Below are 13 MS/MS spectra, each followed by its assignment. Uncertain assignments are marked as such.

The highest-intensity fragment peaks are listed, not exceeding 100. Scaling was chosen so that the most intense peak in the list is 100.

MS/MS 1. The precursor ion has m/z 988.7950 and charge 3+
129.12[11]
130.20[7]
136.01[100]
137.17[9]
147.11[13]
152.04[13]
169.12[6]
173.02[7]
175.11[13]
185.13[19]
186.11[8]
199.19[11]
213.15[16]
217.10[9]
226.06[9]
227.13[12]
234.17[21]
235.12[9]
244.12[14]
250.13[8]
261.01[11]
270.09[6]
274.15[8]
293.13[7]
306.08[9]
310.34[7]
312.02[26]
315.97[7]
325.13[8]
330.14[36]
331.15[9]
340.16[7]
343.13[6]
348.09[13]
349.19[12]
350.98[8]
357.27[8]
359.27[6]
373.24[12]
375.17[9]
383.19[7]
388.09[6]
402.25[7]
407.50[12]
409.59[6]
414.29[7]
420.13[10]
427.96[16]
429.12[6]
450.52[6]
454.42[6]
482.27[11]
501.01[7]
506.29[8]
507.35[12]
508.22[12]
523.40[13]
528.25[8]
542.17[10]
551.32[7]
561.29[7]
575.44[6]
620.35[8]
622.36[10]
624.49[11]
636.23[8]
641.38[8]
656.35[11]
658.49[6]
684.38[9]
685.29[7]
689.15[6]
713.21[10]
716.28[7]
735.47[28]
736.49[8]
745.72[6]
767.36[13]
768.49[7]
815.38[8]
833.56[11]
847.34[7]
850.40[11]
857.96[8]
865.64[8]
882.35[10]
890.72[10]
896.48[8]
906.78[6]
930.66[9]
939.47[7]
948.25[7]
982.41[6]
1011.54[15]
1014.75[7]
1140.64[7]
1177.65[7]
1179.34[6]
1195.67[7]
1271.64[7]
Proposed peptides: {"VLS(+79.97)PLRSPPLLGSES(+79.97)PYEDFLSADSK": "tentative", "VLSPLRS(+79.97)PPLLGSES(+79.97)PYEDFLSADSK": "speculative", "VLS(+79.97)PLRSPPLLGS(+79.97)ESPYEDFLSADSK": "speculative", "VLSPLRS(+79.97)PPLLGS(+79.97)ESPYEDFLSADSK": "speculative"}
Precursor neutral mass: 2963.363 Da
Fragment assignments (best match): {"imm Y": 136.01, "b(7)-H3PO4 or y(13)-H3PO4++": 735.47, "y(2)": 234.17, "a(2)": 185.13, "b(2)": 213.15, "y(9)": 1011.54, "y(7)": 767.36, "y(3)++": 175.11, "y(1)": 147.11, "y(3)": 349.19, "y(5)": 507.35, "y(1)-H2O": 129.12, "b(7)": 833.56, "y(4)": 420.13, "y(8)": 882.35, "y(2)-NH3": 217.10, "b(7)-H2O": 815.38, "y(6)": 620.35, "y(9)++": 506.29, "b(10)": 1140.64, "y(7) M+1": 768.49, "y(22)-H3PO4++": 1195.67, "y(11)": 1271.64, "y(4)-H2O": 402.25}

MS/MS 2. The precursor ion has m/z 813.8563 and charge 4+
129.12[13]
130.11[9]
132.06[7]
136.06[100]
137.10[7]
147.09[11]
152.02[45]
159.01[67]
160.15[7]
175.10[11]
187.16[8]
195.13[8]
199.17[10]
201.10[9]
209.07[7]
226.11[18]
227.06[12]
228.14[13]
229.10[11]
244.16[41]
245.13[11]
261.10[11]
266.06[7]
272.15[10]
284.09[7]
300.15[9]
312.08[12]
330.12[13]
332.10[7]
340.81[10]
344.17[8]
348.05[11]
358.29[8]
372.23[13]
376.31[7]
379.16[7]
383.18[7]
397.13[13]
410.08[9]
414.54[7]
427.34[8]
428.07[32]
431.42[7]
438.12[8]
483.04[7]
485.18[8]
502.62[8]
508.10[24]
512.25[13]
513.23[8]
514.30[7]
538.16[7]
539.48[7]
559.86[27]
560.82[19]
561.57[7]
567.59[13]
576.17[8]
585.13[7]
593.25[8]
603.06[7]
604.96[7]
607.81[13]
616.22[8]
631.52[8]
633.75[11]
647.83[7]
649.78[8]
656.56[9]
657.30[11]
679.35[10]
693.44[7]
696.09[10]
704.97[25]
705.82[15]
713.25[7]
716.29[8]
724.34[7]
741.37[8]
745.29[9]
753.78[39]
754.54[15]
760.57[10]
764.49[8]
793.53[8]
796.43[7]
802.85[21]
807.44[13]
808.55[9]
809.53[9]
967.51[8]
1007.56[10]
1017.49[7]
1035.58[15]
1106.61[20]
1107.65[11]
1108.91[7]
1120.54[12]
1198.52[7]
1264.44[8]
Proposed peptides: no reliable match
Precursor neutral mass: 3251.396 Da

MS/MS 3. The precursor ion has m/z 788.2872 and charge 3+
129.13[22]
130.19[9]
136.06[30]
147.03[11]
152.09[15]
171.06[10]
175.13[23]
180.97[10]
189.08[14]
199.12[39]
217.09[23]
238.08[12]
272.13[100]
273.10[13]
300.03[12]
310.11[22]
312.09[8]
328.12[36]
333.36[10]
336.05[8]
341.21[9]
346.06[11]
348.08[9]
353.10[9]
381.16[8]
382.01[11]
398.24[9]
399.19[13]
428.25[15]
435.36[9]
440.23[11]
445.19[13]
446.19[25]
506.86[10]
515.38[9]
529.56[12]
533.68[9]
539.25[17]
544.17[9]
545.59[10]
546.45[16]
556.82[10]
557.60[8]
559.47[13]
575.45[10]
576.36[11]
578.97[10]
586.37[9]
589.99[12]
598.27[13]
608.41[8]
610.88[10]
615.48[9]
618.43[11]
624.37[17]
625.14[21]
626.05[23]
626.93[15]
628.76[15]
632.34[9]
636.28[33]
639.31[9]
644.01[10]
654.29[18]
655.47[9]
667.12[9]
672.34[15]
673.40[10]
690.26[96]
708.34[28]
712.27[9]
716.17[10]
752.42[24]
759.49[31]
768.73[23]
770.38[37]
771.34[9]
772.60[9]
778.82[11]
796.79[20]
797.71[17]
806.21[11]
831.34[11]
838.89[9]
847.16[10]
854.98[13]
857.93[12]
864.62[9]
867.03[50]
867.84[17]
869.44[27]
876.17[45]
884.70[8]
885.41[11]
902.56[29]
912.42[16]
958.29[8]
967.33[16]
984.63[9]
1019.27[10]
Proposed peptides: {"ESEAGTGSS(+79.97)EHEDGEREGS(+79.97)PR": "speculative", "ESEAGTGS(+79.97)SEHEDGEREGS(+79.97)PR": "speculative", "ES(+79.97)EAGTGSSEHEDGEREGS(+79.97)PR": "speculative", "ESEAGT(+79.97)GSSEHEDGEREGS(+79.97)PR": "speculative"}
Precursor neutral mass: 2361.840 Da
Fragment assignments (best match): {"y(2)": 272.13, "b(2)-H2O": 199.12, "b(3)-H2O": 328.12, "y(8)-H3PO4": 869.44, "y(1)": 175.13, "b(2)": 217.09, "y(5)": 625.14, "y(8)": 967.33, "a(2)": 189.08, "b(3)": 346.06, "y(3)-H3PO4": 341.21, "b(7) or b(12)-H2O++": 632.34, "y(4)-H3PO4": 398.24}

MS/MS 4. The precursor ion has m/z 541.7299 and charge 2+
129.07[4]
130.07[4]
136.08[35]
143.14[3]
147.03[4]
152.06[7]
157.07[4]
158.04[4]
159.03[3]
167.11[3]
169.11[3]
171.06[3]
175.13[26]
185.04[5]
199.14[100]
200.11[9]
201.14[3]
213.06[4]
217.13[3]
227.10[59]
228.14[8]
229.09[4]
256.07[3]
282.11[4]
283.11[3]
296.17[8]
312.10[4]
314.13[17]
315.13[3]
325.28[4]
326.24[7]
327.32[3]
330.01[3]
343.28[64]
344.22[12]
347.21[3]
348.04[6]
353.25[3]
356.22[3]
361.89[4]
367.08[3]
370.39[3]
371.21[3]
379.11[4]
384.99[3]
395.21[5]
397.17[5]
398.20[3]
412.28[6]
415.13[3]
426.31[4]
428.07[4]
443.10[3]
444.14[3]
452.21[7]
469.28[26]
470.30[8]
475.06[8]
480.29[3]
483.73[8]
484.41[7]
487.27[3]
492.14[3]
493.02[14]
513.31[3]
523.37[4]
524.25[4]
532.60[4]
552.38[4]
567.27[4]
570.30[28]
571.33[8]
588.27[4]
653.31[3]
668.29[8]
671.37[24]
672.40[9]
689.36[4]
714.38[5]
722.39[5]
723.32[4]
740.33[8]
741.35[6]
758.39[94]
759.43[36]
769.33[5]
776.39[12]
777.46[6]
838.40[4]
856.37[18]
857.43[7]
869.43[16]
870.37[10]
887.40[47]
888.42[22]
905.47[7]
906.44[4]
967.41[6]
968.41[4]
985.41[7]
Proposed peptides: {"PESTTGS(+79.97)PAR": "good", "PESTT(+79.97)GSPAR": "speculative"}
Modifications: phosphorylation on S7
Explained intensity: 64%
Precursor neutral mass: 1081.445 Da
Fragment assignments (best match): {"a(2)": 199.14, "y(8)-H3PO4": 758.39, "y(3)": 343.28, "b(2)": 227.10, "y(9)-H3PO4": 887.40, "y(8)-H3PO4 M+1": 759.43, "y(6)-H3PO4": 570.30, "y(5)-H3PO4": 469.28, "y(1)": 175.13, "y(7)-H3PO4": 671.37, "y(9)-H3PO4 M+1": 888.42, "y(8)": 856.37, "b(3)": 314.13, "y(7)-H3PO4 M+1": 672.40, "b(7)": 740.33, "b(3)-H2O": 296.17, "y(5)-H3PO4 M+1": 470.30, "y(6)-H3PO4 M+1": 571.33, "y(6)": 668.29, "y(8) M+1": 857.43, "y(9)": 985.41, "y(9)-H2O": 967.41, "y(4)-H3PO4": 412.28, "b(4)-H2O": 397.17, "y(7)": 769.33, "y(5)": 567.27, "y(1)-H2O": 157.07, "y(8)-H2O": 838.40, "b(4)": 415.13}

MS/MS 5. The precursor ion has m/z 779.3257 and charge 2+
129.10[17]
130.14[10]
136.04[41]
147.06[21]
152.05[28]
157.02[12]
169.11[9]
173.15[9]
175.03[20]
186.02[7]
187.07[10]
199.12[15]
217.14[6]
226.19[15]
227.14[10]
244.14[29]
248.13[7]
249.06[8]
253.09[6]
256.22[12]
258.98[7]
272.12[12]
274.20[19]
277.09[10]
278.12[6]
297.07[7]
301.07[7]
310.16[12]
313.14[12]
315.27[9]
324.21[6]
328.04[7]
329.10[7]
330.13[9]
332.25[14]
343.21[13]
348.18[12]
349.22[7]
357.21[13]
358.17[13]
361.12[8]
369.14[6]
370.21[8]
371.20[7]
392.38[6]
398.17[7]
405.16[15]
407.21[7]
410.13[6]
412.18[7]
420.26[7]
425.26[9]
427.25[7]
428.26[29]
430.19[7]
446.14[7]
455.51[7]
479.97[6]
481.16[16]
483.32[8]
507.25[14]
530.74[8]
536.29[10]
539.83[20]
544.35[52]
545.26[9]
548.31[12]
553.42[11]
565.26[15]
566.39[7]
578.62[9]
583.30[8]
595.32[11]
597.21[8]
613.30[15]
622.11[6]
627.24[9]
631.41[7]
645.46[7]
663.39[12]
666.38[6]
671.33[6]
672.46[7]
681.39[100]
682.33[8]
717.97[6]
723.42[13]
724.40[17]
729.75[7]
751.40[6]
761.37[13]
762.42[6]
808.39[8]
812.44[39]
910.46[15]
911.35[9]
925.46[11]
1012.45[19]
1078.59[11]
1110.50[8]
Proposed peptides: {"SSSGESLAQS(+79.97)PDNAK": "firm"}
Modifications: phosphorylation on S10
Explained intensity: 24%
Precursor neutral mass: 1556.637 Da
Fragment assignments: {"y(5)": 544.35, "y(8)-H3PO4": 812.44, "b(3)-H2O": 244.14, "a(2) or y(1)": 147.06, "b(2)": 175.03, "y(1)-H2O": 129.10, "y(8)": 910.46, "y(6)-H3PO4": 613.30, "a(6)": 507.25, "y(3)": 332.25, "b(2)-H2O": 157.02, "y(9)-H3PO4": 925.46, "y(5) M+1": 545.26, "y(8) M+1": 911.35, "y(10)": 1110.50, "b(4)-H2O": 301.07}

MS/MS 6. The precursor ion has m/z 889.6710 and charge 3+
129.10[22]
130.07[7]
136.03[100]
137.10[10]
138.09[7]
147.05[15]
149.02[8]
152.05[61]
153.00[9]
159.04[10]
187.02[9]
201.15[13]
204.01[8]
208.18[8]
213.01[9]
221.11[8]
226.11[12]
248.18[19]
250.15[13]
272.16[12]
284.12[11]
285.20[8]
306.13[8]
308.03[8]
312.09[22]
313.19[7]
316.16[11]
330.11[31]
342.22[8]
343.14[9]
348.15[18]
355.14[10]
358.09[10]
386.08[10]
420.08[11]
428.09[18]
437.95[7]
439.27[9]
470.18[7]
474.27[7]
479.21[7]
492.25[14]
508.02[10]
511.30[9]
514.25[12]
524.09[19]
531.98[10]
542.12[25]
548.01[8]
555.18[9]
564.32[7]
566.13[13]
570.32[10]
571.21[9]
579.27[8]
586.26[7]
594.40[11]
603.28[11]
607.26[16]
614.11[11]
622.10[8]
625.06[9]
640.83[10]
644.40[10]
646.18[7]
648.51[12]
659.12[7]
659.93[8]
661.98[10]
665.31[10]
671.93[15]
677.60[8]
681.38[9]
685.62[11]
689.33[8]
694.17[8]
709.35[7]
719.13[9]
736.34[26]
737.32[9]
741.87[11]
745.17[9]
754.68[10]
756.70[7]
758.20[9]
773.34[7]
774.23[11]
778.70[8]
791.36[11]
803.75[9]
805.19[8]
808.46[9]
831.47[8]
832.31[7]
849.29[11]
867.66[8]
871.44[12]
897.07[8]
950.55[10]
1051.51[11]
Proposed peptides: {"KNDGVKES(+79.97)S(+79.97)ES(+79.97)TNTTIEDEDTK": "speculative", "KNDGVKESS(+79.97)ES(+79.97)T(+79.97)NTTIEDEDTK": "speculative", "KNDGVKES(+79.97)SES(+79.97)T(+79.97)NTTIEDEDTK": "speculative", "KNDGVKES(+79.97)S(+79.97)EST(+79.97)NTTIEDEDTK": "speculative"}
Precursor neutral mass: 2665.991 Da
Fragment assignments (best match): {"a(3)": 330.11, "y(6)": 736.34, "y(1)-H2O": 129.10, "y(2)": 248.18, "y(5)": 607.26, "y(1)": 147.05, "y(4)": 492.25, "b(2)-NH3": 226.11, "b(5)": 514.25, "y(7)": 849.29, "y(9)": 1051.51, "b(3)": 358.09, "y(8)": 950.55, "y(6) M+1": 737.32, "b(4)++": 208.18, "y(4)-H2O": 474.27}

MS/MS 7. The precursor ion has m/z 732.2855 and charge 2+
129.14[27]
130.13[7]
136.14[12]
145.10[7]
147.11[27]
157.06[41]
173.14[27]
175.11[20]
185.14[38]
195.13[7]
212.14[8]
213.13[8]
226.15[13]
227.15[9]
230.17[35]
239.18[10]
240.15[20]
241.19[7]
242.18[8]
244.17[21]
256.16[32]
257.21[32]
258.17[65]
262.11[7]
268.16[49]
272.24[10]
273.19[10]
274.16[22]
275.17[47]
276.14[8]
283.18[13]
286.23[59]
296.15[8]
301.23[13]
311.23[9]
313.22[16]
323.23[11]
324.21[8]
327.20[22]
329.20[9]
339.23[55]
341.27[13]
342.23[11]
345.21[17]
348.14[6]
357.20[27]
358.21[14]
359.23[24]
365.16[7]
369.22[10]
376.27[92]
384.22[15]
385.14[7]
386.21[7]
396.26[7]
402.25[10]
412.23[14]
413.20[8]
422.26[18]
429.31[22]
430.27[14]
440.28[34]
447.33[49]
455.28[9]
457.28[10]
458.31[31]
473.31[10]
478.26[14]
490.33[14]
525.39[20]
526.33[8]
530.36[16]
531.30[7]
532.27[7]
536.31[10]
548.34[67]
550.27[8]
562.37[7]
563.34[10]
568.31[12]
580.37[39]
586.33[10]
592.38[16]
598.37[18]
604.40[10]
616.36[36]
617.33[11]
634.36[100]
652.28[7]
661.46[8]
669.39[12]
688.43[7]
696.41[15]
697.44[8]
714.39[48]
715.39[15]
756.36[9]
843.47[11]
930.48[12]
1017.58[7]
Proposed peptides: no peptide assigned
Precursor neutral mass: 1462.556 Da

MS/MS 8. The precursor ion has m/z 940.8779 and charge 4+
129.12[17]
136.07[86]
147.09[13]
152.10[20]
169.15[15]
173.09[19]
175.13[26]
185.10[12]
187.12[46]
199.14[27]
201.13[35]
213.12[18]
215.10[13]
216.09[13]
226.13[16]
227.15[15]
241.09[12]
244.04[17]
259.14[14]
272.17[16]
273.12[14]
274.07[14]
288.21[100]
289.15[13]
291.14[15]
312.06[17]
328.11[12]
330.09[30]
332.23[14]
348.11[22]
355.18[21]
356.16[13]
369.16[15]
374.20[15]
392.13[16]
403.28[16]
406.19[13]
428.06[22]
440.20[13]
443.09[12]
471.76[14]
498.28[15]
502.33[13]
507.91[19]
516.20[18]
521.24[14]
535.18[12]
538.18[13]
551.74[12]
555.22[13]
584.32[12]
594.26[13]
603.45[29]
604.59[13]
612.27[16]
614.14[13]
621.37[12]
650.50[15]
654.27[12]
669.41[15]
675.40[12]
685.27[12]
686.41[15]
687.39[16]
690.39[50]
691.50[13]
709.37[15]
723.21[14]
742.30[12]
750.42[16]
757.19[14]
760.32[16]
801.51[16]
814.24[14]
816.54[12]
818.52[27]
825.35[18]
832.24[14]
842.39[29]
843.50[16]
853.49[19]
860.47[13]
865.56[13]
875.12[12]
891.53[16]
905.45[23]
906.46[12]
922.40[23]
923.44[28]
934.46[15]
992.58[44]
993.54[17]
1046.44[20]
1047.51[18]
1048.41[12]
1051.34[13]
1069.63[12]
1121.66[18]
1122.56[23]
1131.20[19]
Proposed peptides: unknown
Precursor neutral mass: 3759.482 Da

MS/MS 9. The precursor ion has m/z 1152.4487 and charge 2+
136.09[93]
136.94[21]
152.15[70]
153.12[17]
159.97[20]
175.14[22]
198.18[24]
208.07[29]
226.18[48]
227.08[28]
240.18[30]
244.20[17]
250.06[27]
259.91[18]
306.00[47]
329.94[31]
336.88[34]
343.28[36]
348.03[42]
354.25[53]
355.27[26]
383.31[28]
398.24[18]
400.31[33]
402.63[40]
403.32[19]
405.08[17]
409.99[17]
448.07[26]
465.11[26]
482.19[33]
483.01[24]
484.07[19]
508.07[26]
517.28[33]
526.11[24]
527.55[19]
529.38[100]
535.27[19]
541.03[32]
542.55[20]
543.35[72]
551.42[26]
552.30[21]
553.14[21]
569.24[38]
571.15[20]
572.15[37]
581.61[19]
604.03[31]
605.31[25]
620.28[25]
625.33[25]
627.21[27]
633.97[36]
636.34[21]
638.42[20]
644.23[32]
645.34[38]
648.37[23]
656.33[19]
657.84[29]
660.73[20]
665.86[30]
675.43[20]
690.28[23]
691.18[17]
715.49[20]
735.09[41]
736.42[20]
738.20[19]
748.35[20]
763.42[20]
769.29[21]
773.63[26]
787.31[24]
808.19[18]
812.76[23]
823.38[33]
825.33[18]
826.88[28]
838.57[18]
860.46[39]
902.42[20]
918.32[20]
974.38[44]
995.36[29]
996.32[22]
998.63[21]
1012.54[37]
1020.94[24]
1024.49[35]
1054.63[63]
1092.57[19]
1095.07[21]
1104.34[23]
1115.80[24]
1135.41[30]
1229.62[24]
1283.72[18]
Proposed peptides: {"(-17.03)-QNQQSSS(+79.97)DSGSSSTSEDERPK": "speculative", "(-17.03)-QNQQSSSDS(+79.97)GSSSTSEDERPK": "speculative", "(-17.03)-QNQQSS(+79.97)SDSGSSSTSEDERPK": "speculative", "(-17.03)-QNQQSSSDSGS(+79.97)SSTSEDERPK": "speculative"}
Precursor neutral mass: 2302.883 Da
Fragment assignments (best match): {"y(4)": 529.38, "b(3)": 354.25, "b(2)": 226.18, "y(7)": 860.46, "b(5)": 569.24, "b(4)": 482.19, "y(3)": 400.31, "b(7)": 823.38, "y(10)": 1135.41, "b(2)-H2O": 208.07, "y(3)-NH3": 383.31, "a(2)": 198.18, "b(6)": 656.33, "y(2)": 244.20}

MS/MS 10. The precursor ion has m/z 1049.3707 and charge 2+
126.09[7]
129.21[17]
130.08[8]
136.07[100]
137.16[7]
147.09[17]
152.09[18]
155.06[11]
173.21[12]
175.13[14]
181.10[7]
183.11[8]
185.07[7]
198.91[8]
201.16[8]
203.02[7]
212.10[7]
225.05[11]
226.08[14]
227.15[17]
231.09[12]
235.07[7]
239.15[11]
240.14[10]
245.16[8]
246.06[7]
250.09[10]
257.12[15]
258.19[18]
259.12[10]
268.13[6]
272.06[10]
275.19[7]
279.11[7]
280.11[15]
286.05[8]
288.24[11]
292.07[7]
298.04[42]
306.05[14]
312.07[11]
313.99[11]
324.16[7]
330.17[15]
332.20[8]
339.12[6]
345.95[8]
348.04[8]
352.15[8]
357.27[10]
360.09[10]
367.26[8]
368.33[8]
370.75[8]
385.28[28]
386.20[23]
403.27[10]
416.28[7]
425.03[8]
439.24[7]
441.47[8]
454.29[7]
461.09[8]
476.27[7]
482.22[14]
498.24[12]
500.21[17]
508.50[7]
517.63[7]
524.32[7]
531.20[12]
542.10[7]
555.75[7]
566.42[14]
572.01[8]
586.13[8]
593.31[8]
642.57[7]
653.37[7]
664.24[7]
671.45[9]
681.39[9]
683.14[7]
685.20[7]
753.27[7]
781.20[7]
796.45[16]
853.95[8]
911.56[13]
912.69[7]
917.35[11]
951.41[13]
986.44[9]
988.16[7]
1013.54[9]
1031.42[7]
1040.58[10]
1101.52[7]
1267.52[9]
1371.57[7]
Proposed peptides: {"SLDS(+79.97)DESEDEDDDYQQK": "tentative", "S(+79.97)LDSDESEDEDDDYQQK": "speculative", "SLDSDES(+79.97)EDEDDDYQQK": "speculative"}
Precursor neutral mass: 2096.727 Da
Fragment assignments (best match): {"imm Y": 136.07, "b(3)-H2O": 298.04, "b(4)-H3PO4 or y(3)-H2O": 385.28, "y(2)-NH3": 258.19, "y(1)-H2O": 129.21, "b(5)-H3PO4": 500.21, "y(1)": 147.09, "y(6)": 796.45, "y(2)-H2O": 257.12, "y(4)": 566.42, "y(7)": 911.56, "a(2)": 173.21, "a(3)": 288.24, "y(3)": 403.27, "y(10)-NH3": 1267.52, "y(5)": 681.39, "b(2)": 201.16, "b(2)-H2O": 183.11, "y(2)": 275.19, "y(11)": 1371.57, "y(7) M+1": 912.69}

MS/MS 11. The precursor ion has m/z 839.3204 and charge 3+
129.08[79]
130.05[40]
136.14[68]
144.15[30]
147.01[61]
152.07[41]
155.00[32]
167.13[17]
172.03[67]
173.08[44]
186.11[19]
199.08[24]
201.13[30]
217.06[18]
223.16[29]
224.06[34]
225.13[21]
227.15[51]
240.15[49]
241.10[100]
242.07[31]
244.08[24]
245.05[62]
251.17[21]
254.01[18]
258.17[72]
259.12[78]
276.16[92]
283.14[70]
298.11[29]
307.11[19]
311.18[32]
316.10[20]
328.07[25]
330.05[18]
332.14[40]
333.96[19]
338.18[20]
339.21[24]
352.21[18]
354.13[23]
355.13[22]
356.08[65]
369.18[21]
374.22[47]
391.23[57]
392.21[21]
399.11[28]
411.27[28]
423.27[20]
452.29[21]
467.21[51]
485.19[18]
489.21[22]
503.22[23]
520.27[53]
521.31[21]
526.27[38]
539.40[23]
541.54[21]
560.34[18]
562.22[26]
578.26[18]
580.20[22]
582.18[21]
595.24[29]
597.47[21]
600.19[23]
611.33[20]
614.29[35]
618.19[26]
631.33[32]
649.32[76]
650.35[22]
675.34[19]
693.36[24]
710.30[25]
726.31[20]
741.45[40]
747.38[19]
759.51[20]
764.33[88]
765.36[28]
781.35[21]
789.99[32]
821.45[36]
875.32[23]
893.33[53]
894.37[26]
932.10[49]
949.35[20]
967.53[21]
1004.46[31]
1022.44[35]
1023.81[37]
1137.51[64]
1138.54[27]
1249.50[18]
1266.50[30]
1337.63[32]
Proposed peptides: {"NGSLDS(+79.97)PGKQDAEDEEDEEDEK": "firm"}
Modifications: phosphorylation on S6
Explained intensity: 36%
Precursor neutral mass: 2514.939 Da
Fragment assignments: {"b(3)-H2O": 241.10, "y(2)": 276.16, "y(6)": 764.33, "b(3)": 259.12, "y(5)": 649.32, "b(2)": 172.03, "y(9)": 1137.51, "y(1)": 147.01, "y(3)": 391.23, "y(4)": 520.27, "y(7)": 893.33, "y(16)++": 932.10, "y(8)": 1022.44, "y(11)": 1337.63, "a(2)": 144.15, "y(10)": 1266.50, "y(6) M+1": 765.36, "y(9) M+1": 1138.54, "y(7) M+1": 894.37, "b(8)-H3PO4": 710.30, "b(4)-H2O": 354.13, "y(4)-NH3": 503.22, "y(7)-H2O": 875.32, "y(5) M+1": 650.35, "y(4) M+1": 521.31, "y(3) M+1": 392.21, "b(11)-H3PO4++": 541.54}

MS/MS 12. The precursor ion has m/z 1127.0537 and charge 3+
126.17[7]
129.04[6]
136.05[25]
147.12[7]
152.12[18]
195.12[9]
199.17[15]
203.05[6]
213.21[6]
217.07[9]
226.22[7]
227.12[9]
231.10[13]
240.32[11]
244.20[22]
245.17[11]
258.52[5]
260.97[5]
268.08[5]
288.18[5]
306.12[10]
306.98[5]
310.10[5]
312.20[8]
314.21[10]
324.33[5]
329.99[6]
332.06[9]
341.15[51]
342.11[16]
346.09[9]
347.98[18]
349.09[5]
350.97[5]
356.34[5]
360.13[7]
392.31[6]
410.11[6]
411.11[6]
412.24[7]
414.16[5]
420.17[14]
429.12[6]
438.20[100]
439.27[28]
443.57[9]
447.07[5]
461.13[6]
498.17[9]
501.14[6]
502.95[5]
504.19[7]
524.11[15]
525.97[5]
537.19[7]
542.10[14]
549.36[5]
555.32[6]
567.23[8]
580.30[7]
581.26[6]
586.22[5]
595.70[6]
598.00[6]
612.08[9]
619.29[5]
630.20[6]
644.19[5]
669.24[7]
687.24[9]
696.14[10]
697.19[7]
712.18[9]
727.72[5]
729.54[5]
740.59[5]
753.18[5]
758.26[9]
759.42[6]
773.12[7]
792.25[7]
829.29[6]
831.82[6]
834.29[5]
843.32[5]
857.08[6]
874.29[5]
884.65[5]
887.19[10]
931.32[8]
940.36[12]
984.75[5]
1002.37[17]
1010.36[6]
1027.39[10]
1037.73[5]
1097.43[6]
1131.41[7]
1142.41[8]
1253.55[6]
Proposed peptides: {"KES(+79.97)GGSDDEDEDDDDDESSEDSEDEEPPPK with an M+1 precursor": "tentative", "KESGGS(+79.97)DDEDEDDDDDESSEDSEDEEPPPK with an M+1 precursor": "tentative", "KESGGSDDEDEDDDDDESS(+79.97)EDSEDEEPPPK with an M+1 precursor": "speculative", "KESGGSDDEDEDDDDDES(+79.97)SEDSEDEEPPPK with an M+1 precursor": "speculative"}
Precursor neutral mass: 3378.139 Da (M+1 peak)
Fragment assignments (best match): {"y(4)": 438.20, "y(3)": 341.15, "y(4) M+1": 439.27, "y(2)": 244.20, "b(10)-H3PO4 or b(18)-NH3++": 1002.37, "y(4)-H2O": 420.17, "y(8)": 940.36, "y(9)": 1027.39, "b(9)-H3PO4": 887.19, "b(8)-H3PO4": 758.26, "y(2)-NH3": 227.12, "y(10)": 1142.41, "y(5)": 567.23, "y(1)": 147.12, "y(1)-H2O": 129.04, "y(9)-NH3": 1010.36}

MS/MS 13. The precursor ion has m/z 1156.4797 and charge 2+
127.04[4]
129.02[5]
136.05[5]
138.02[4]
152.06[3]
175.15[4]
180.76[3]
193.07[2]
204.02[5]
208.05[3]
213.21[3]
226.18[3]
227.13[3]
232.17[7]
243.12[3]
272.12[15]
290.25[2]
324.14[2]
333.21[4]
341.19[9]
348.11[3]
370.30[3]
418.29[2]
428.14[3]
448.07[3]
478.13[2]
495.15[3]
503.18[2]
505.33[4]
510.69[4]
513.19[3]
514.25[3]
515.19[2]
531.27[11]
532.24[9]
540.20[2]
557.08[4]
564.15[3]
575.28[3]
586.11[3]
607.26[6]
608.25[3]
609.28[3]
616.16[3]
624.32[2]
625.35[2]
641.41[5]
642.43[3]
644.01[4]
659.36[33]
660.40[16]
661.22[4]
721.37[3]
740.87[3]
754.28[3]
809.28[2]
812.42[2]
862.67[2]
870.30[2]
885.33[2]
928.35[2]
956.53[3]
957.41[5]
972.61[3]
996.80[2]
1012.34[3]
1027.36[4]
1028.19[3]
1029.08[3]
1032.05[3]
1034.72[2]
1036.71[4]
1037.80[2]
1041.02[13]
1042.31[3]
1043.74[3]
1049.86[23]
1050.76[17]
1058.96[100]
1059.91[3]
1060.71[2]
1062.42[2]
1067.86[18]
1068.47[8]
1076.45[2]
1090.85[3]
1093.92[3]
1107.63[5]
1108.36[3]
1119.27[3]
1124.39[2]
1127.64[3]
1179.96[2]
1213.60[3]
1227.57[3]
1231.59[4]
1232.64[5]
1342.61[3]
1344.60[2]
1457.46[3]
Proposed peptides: {"RDSSES(+79.97)QLASTES(+79.97)DKPTTGR": "tentative", "RDSSES(+79.97)QLAST(+79.97)ESDKPTTGR": "speculative", "RDSS(+79.97)ESQLASTES(+79.97)DKPTTGR": "speculative", "RDS(+79.97)SESQLASTES(+79.97)DKPTTGR": "speculative"}
Precursor neutral mass: 2310.945 Da
Fragment assignments (best match): {"y(6)": 659.36, "y(6) M+1": 660.40, "b(2)": 272.12, "b(18)++": 1041.02, "y(5)": 531.27, "b(3)-H2O": 341.19, "y(2)": 232.17, "a(1)": 129.02, "y(6)-H2O": 641.41, "y(3)": 333.21, "y(1)": 175.15, "y(12)-H3PO4": 1231.59, "b(9)-H3PO4": 956.53, "b(5)": 575.28, "y(5)-NH3": 514.25, "y(9)-H3PO4": 972.61, "b(4)-H2O": 428.14, "b(8)-H3PO4": 885.33, "b(7)": 870.30, "a(4)": 418.29, "y(13)-H3PO4": 1344.60, "b(10)-NH3": 1124.39}

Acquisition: Biological source: Mus musculus. What were the spectra measured on? Orbitrap Fusion Lumos. MS2 resolution: low (0.5 m/z tolerance).